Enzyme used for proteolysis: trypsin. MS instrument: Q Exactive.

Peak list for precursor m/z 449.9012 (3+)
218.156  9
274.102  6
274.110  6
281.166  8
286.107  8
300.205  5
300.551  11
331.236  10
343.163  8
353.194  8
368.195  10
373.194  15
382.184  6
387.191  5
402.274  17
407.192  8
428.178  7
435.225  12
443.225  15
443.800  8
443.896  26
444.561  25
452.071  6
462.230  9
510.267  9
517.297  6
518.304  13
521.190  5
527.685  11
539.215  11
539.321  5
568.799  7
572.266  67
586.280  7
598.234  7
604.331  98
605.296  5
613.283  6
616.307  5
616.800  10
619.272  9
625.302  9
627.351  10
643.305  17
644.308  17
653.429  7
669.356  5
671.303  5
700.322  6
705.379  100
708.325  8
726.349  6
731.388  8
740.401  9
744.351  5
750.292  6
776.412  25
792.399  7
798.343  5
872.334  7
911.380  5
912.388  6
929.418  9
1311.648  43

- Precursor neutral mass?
  1346.682 Da, where the mass equals 3 times (m/z − 1.00728).

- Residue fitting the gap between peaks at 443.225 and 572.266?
  That is a gap of 129.041, so it matches glutamate (E) (residue mass 129.043).

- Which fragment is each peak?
  - y3 +LAK, 331.236
- y4 +A, 402.274
- y5 +D, 517.297
- y6 +S, 604.331
- y7 +T, 705.379
- y7(2+), 353.194
- y8 +A, 776.412
- b5, 443.225
- b6 +E, 572.266
- b7 +A, 643.305
- b8 +T, 744.351
- b7-H2O, 625.302
- b8-H2O, 726.349
- b9-H2O(2+), 407.192
- p-H2O(3+), 443.896
- internal-SDA, 274.102

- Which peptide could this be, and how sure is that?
  KGAADEATSDALAK
ID confidence: 0.99